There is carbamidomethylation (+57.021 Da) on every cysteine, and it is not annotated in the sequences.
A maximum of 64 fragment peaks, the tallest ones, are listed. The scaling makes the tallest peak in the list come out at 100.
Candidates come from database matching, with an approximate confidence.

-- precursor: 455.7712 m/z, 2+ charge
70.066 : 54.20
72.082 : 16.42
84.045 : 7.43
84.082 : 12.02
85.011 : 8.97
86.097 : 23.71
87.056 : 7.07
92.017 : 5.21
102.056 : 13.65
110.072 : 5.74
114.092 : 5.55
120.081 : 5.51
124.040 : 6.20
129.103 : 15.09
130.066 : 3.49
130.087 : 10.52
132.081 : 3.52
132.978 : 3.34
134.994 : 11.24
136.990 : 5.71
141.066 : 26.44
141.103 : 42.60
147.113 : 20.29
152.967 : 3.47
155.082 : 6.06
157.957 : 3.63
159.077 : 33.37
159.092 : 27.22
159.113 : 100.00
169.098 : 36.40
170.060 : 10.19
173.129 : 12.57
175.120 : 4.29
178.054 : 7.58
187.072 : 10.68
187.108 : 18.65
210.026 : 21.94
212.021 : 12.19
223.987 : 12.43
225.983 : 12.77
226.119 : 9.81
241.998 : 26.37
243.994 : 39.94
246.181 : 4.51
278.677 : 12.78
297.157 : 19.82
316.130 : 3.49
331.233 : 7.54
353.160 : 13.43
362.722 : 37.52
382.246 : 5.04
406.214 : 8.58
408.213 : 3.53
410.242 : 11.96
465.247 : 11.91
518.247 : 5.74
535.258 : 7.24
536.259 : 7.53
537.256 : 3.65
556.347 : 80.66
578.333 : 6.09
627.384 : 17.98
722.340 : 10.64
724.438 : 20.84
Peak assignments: y1 +K 147.113, y3 +AI 331.233, y5 +PQ 556.347, y5^2 278.677, y6 +A 627.384, y7 +P 724.438, y7^2 362.722, b2 +SV 187.108, y1-H2O 129.103, y1-NH3 130.087, b2-H2O 169.098, a2 159.113, internal PQ 226.119, internal APQ 297.157, internal PQAI 410.242, internal PAPQA 465.247, internal PAPQAI 578.333, imm(P) 70.066, imm(V) 72.082, imm(Q-NH3) 84.045, imm(K-NH3) 84.082, imm(L/I) 86.097
Top candidate: SVPAPQAIK (confidence 0.99)
Elemental formula: C41H71N11O12
Calculated mass: 909.5284 Da
Precursor mass error: -0.6 ppm
Bonds covered: 5 of 8
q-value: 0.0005
Order not shown by the fragments: S1-V2, P5-Q6, A7-I8

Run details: Organism(s): Fusarium graminearum. Sample conditions: extract: stress granule-enriched fraction. Protein cleavage by trypsin. Spectra were acquired on Q Exactive.